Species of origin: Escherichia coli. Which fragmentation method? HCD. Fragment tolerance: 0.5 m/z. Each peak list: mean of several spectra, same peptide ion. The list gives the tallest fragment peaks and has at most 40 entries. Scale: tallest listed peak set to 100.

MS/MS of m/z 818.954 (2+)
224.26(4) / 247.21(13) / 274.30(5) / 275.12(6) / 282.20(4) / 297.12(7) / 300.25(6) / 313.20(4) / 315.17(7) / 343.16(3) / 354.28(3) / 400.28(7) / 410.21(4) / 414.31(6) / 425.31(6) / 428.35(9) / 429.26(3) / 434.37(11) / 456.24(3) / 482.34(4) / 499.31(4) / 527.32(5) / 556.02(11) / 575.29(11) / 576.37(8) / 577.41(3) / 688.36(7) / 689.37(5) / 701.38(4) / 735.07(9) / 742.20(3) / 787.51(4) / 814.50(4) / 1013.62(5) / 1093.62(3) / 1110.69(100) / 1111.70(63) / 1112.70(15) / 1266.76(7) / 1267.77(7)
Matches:
#1 ADIAGVPAQINIAEVR [secure, 99%]
Chemical formula: C71H121N21O23
Explained intensity: 65%
From protein: Small ribosomal subunit protein uS3 (rpsC, P0A7V3)
Location: 92-107
Organism: Escherichia coli
Stretches of unproven order: A1-I3, A8-Q9, N11-E14, V15-R16
Peak assignments: 274.30: y2 | 282.20: b3-18 | 300.25: b3 | 343.16: a4 | 400.28: a5 | 410.21: b5-18 | 428.35: b5 | 456.24: y4-18 | 499.31: a6 | 527.32: b6 | 556.02: y10(2+) | 701.38: y6 | 814.50: y7 | 1013.62: y9 | 1093.62: y10-17 | 1110.69: y10 | 1111.70: y10+i | 1266.76: y12 | 1267.77: y12+i